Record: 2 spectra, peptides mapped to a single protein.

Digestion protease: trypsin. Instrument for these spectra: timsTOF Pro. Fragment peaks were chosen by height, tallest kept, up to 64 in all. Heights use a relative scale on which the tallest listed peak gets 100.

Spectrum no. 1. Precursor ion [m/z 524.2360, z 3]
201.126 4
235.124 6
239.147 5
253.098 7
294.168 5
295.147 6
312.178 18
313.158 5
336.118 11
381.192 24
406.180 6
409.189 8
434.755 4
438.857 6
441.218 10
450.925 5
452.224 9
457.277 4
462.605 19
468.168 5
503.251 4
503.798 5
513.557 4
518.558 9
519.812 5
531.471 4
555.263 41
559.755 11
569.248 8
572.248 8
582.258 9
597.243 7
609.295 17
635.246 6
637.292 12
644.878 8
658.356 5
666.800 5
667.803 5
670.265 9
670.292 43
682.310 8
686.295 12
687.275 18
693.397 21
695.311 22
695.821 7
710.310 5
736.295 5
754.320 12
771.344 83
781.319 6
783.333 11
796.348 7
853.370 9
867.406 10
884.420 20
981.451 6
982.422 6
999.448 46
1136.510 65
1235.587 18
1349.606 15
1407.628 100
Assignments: y2 at 312.178; y3 at 441.218; y4 at 555.263; y5 at 670.292; y6 at 771.344; y7 at 884.420; y8 at 999.448; y9 at 1136.510; y10 at 1235.587; y12 at 1407.628; b3 at 336.118; b5 at 572.248; b6 at 687.275; y2-H2O at 294.168; y2-NH3 at 295.147; y6-NH3 at 754.320; y7-NH3 at 867.406; y8-H2O at 981.451; y8-NH3 at 982.422; y9-H2O²⁺ at 559.755; y10-H2O²⁺ at 609.295; y11-H2O²⁺ at 666.800; y12-H2O²⁺ at 695.311; parent-NH3³⁺ at 518.558
First choice: YGDVHDITDNEHR - confident, 99%

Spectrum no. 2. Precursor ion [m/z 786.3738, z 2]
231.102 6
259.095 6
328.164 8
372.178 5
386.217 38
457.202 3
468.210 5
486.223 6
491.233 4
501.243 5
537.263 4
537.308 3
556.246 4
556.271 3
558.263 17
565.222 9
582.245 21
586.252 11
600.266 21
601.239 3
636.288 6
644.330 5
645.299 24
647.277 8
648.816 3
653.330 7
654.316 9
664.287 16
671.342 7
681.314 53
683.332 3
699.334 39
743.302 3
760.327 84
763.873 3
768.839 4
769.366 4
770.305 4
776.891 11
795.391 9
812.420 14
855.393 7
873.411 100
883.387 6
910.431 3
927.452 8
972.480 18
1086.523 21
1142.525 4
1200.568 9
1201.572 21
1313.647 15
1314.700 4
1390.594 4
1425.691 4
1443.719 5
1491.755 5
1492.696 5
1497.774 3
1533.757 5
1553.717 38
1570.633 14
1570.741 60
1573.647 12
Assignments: y3 at 386.217; y4 at 501.243; y5 at 558.263; y6 at 645.299; y7 at 760.327; y8 at 873.411; y9 at 972.480; y10 at 1086.523; y11 at 1200.568; y12 at 1313.647; b2 at 259.095; b3 at 372.178; b4 at 486.223; b5 at 600.266; b6 at 699.334; b7 at 812.420; b8 at 927.452; y7-NH3 at 743.302; y8-H2O at 855.393; y12-NH3²⁺ at 648.816; b4-H2O at 468.210; b7-NH3 at 795.391; a2 at 231.102; a6 at 671.342; int NNV at 328.164
First choice: EEINNVIDSGDPNR - confident, 99%

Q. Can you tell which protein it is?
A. dipeptidyl-peptidase I (PBANKA_0931300, A0A509AIK0).

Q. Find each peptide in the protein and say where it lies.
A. YGDVHDITDNEHR (97-109), EEINNVIDSGDPNR (510-523).

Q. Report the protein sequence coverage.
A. Together they cover 27 out of 681 residues (4%).